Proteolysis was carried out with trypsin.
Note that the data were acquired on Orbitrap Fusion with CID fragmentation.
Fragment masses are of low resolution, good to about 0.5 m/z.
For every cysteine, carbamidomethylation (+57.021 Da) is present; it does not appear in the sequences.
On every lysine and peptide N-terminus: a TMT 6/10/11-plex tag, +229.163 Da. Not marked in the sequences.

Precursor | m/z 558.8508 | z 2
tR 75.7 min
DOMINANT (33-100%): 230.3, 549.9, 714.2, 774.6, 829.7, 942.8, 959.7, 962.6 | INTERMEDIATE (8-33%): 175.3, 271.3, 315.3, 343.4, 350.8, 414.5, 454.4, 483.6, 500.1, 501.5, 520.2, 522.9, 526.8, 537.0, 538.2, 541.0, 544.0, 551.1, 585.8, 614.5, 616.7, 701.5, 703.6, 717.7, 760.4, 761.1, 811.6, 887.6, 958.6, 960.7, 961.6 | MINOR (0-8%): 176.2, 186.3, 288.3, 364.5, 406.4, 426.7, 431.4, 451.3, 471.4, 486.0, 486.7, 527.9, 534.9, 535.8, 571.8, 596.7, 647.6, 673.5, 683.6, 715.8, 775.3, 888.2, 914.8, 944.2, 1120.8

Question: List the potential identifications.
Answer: LASLSQLR (confidence 0.98)

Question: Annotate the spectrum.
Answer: 774.6 is y7; 829.7 is b6; 549.9 is parent-H2O²⁺; 942.8 is b7; 501.5 is b3; 343.4 is b1; 703.6 is y6; 614.5 is b4; 701.5 is b5; 315.3 is a1; 175.3 is y1; 271.3 is y2-NH3; 811.6 is b6-H2O; 414.5 is b2; 483.6 is b3-H2O; 683.6 is b5-H2O; 673.5 is a5; 288.3 is y2

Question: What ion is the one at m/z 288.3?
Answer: The ion observed at m/z 288.3 is y2. It represents the last 2 residues (LR), charge 1+.

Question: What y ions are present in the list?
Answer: y1, y2, y6 and y7.

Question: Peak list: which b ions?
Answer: b1, b2, b3, b4, b5, b6 and b7.

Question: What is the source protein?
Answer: Leucine-rich single-pass membrane protein 2 (Lsmem2, A0A571BE98), residues 132 to 139.